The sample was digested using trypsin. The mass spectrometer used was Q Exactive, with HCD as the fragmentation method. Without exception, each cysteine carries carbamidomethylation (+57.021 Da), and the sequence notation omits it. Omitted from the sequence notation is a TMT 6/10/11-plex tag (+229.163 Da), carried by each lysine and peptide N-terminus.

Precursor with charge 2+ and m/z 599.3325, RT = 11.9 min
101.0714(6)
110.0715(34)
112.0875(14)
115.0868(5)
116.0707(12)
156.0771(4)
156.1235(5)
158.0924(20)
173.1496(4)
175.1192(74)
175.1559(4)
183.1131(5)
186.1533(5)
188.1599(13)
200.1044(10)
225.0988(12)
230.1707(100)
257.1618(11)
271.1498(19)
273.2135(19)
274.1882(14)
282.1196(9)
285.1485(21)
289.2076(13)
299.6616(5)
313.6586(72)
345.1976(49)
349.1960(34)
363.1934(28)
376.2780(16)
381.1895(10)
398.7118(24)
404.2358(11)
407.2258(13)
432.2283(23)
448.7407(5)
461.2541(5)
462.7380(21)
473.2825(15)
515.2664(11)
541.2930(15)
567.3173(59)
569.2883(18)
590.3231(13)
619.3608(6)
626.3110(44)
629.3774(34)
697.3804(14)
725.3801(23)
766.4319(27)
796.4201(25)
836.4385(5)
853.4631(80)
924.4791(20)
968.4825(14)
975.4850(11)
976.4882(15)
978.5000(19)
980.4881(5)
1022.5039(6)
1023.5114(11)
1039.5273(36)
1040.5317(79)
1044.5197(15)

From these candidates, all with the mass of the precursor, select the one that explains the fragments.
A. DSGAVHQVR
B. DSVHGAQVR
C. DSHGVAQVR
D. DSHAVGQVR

C fits best. Looking at matched b and y ions, we get 10 for A, 13 for B, 17 for C and 12 for D.

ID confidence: 99%
Identified fragments: y_1 175.1192 | y_2 274.1882 | y_4 473.2825 | y_6 629.3774 | y_7 766.4319 | y_8 853.4631 | b_1 345.1976 | b_2 432.2283 | b_3 569.2883 | b_4 626.3110 | b_4++ 313.6586 | b_5 725.3801 | b_5++ 363.1934 | b_6 796.4201 | b_6++ 398.7118 | b_7 924.4791 | b_7++ 462.7380 | y_1-NH3 158.0924 | y_2-NH3 257.1618 | y_8-NH3 836.4385 | a_2 404.2358 | a_3 541.2930 | a_5 697.3804 | parent-H2O++ 590.3231 | internal AQ 200.1044 | internal SH 225.0988 | internal SHG 282.1196 | internal SHGV 381.1895 | Imm-Q 101.0714 | Imm-H 110.0715 | Imm-R-NH3 112.0875 | cleaved tag 230.1707